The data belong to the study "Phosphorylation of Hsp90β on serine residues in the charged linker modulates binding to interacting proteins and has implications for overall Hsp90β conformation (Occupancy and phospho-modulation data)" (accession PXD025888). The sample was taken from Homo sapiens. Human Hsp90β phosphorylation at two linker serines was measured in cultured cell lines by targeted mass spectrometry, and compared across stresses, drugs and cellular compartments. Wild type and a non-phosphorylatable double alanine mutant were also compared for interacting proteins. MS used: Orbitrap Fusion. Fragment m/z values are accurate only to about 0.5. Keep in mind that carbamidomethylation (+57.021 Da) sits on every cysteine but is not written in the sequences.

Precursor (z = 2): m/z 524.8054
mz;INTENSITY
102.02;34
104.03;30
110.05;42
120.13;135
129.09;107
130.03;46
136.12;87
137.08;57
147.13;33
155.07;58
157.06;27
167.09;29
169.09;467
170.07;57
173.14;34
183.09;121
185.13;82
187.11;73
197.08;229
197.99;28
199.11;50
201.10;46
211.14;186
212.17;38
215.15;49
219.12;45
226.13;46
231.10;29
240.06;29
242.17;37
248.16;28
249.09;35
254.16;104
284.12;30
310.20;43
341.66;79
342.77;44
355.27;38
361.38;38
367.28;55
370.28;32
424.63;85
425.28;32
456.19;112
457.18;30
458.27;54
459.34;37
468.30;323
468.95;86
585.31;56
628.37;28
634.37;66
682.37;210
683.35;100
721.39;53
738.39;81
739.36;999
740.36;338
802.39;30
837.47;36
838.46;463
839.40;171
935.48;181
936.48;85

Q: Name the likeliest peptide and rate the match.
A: IPVGPETLGR[+10.0083]
Confidence in the match: 0.99

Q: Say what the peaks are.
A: y1 185.13; y2 242.17; y3 355.27; y4 456.19; y5 585.31; y6 682.37; y6^2+ 341.66; y7 739.36; y7^2+ 370.28; y8 838.46; y9 935.48; y9^2+ 468.30; b2 211.14; b3 310.20; b4 367.28; y1-H2O 167.09; y7-H2O 721.39; a2 183.09; y4 isotope 457.18; y6 isotope 683.35; y7 isotope 740.36; y8 isotope 839.40; y9 isotope 936.48

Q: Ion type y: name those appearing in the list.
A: y1, y2, y3, y4, y5, y6, y7, y8 and y9.

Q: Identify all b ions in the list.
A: b2, b3 and b4.

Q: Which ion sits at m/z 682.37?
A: m/z 682.37 is due to y6, that is, the last 6 residues (PETLGR), charge 1+.